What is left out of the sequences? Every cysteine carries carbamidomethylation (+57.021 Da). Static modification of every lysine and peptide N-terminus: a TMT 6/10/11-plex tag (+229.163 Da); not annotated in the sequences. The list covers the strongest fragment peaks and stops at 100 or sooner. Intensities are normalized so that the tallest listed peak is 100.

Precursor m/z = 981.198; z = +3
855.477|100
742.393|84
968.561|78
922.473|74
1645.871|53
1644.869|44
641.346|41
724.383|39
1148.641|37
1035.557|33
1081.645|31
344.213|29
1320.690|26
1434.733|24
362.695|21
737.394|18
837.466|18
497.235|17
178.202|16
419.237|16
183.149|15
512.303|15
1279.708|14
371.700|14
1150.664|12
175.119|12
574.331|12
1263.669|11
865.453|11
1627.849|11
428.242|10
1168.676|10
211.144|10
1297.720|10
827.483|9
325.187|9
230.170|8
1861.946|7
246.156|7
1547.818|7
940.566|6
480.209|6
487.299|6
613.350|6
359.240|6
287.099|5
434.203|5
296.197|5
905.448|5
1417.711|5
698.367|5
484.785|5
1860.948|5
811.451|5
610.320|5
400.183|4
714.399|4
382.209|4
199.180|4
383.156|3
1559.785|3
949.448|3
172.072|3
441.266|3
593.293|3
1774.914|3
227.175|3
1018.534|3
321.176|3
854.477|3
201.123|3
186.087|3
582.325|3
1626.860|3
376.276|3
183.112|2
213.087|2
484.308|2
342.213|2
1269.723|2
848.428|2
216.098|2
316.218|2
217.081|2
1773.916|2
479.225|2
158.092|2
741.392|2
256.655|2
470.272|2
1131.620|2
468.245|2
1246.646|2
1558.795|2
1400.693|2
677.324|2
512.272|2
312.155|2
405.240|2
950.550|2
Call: NPAETLLLSEPLNGDLLGQYSQLAR
Reliability: very strong, 99%
Alternative assignments: none in contention
PTMs: only the fixed ones
Molecular formula: C127[13C]4H214N33[15N]O42
Calculated mass: 2940.5759 Da
Precursor neutral mass: 2940.572 Da
Order not fixed by the main ion series: none
Fragment matches: 175.119 y1; 246.156 y2; 359.240 y3; 487.299 y4; 574.331 y5; 737.394 y6; 865.453 y7; 922.473 y8; 1035.557 y9; 1148.641 y10; 1263.669 y11; 1320.690 y12; 1434.733 y13; 1547.818 y14; 1644.869 y15; 1773.916 y16; 1860.948 y17; 344.213 b1; 441.266 b2; 512.303 b3; 641.346 b4; 742.393 b5; 855.477 b6; 968.561 b7; 1081.645 b8; 1168.676 b9; 1297.720 b10; 158.092 y1-NH3; 342.213 y3-NH3; 470.272 y4-NH3; 848.428 y7-NH3; 905.448 y8-NH3; 1018.534 y9-NH3; 1131.620 y10-NH3; 1246.646 y11-NH3; 1417.711 y13-NH3; 1626.860 y15-H2O; 1627.849 y15-NH3; 724.383 b5-H2O; 837.466 b6-H2O; 950.550 b7-H2O; 1150.664 b9-H2O; 1279.708 b10-H2O; 316.218 a1; 484.308 a3; 613.350 a4; 714.399 a5; 827.483 a6; 940.566 a7; 1269.723 a10; 172.072 internal NG; 183.112 internal LS-H2O; 183.149 internal PL-CO; 186.087 internal GQ; 199.180 internal LL-CO; 201.123 internal LS; 211.144 internal PL; 216.098 internal SQ; 217.081 internal SE; 227.175 internal LL; 287.099 internal NGD; 325.187 internal PLN; 382.209 internal PLNG; 400.183 internal LNGD; 497.235 internal PLNGD; 512.272 internal PAETL; 610.320 internal PLNGDL; 230.170 intact tag; 1645.871 y15 13C; 1774.914 y16 13C; 1861.946 y17 13C

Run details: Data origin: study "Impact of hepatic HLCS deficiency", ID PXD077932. The sample was obtained from Mus musculus. The sample: run type: fraction series; material: liver; genotype: Hlcs floxed; time: 24 h fasted; tmt mix: eGFP-injected control and iCre-injected Hlcs liver knockout; fraction: 8. The digestion used trypsin. Instrument used: Orbitrap Fusion Lumos. Fragmentation used: HCD.